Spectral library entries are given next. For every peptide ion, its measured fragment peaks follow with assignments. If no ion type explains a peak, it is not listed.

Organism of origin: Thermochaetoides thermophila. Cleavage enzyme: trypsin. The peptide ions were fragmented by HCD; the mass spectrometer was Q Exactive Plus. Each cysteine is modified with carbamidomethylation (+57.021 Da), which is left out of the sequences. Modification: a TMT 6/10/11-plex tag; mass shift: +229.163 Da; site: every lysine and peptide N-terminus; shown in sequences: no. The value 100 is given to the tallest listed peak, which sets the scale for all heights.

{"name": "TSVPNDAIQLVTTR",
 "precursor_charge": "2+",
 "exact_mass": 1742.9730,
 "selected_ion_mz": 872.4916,
 "mz": [175.119, 230.170, 242.149, 259.139, 276.165, 303.222, 327.129, 331.217, 360.187, 377.213, 390.254, 398.166, 400.238, 418.249, 476.282, 489.322, 499.307, 511.249, 517.317, 589.365, 639.308, 717.424, 728.413, 830.509, 843.440, 863.488, 863.986, 901.545, 914.476, 1016.572, 1027.560, 1130.615, 1155.617, 1209.652, 1210.648, 1227.667, 1268.707, 1326.734, 1367.767, 1413.768],
 "intensity": [12, 24, 3, 3, 3, 7, 5, 18, 4, 5, 5, 4, 5, 46, 3, 34, 10, 3, 61, 4, 4, 5, 3, 4, 29, 20, 26, 48, 18, 5, 13, 4, 9, 3, 4, 100, 5, 9, 3, 15],
 "label": ["y1", "whole tag", "int. IQ", "y2-NH3", "y2", "a1", "int. PND", "b1", "y3-NH3", "y3", "a2", "int. PNDA", "b2-H2O", "b2", "y4", "a3", "b3-H2O", "int. PNDAI", "b3", "y5", "int. PNDAIQ", "y6", "b5", "y7", "b6", "precursor-H2O++", "precursor-NH3++", "y8", "b7", "y9", "b8", "y10", "b9", "y11-H2O", "y11-NH3", "y11", "b10", "y12", "b11", "y13"]}
Probability: 99%